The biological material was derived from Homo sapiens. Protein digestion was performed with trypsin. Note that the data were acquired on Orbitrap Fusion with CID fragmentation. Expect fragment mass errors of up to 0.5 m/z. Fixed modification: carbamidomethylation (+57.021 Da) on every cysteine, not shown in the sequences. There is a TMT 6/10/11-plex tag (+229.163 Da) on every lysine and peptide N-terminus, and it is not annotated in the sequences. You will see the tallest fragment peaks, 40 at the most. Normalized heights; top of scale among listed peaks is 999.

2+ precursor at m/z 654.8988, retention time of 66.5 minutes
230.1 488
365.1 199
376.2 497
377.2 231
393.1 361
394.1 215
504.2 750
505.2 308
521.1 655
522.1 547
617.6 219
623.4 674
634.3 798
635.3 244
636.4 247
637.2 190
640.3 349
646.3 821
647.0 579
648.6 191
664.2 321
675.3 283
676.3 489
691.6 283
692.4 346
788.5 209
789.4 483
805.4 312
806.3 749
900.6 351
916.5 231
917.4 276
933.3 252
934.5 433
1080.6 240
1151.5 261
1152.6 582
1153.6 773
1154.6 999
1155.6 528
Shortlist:
* YQLGIEK: 0.99
Calculated mass: 1307.7855 Da | Precursor error: -1.9 ppm | Intensity explained: 25% | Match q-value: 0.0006 | From protein: Dystrophin (DMD, P11532) | Residues: 205-211 | Protein's organism: Homo sapiens
Annotation:
  365.1 a1+
  376.2 y1+
  393.1 b1+
  504.2 b2-NH3+
  521.1 b2+
  634.3 b3+
  635.3 b3+ 13C
  675.3 y4+
  788.5 y5+
  916.5 y6+